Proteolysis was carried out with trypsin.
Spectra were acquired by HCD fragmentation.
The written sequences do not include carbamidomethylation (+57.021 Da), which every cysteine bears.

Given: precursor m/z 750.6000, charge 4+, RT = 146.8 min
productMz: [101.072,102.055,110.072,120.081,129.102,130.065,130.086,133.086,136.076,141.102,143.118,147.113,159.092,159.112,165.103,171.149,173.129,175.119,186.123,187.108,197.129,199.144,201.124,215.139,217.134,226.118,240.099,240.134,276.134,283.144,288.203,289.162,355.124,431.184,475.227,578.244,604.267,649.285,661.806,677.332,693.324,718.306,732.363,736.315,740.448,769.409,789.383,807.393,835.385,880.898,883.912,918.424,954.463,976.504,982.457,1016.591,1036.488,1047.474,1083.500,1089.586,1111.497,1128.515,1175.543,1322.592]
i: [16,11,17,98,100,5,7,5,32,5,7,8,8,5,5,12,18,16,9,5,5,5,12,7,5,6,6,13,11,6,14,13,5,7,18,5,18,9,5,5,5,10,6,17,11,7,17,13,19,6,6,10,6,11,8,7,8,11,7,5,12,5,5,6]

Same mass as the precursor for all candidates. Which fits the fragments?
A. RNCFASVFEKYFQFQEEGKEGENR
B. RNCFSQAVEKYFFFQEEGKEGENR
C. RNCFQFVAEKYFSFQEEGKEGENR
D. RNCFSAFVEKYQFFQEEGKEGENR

Which one? A, RNCFASVFEKYFQFQEEGKEGENR. Count the b and y ions that match: 19 for A, 14 for B, 13 for C and 17 for D.

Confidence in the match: confident, 99%
Fragment matches: 120.081 (imm F); 136.076 (imm Y); 835.385 (b7); 604.267 (y5); 475.227 (y4); 789.383 (y7); 736.315 (b6); 101.072 (imm Q); 175.119 (y1); 289.162 (y2); 807.393 (a7); 1111.497 (b9); 276.134 (int FQ); 102.055 (imm E); 1047.474 (y9); 918.424 (y8); 718.306 (b6-H2O); 649.285 (b5); 186.123 (int GK); 982.457 (b8); 1083.500 (a9); 431.184 (b3); 732.363 (y6); 954.463 (a8); 880.898 (y14++); 1322.592 (y11); 693.324 (b11-NH3++); 578.244 (b4); 1175.543 (y10); 159.112 (int SV-CO); 187.108 (int SV); 661.806 (y11++)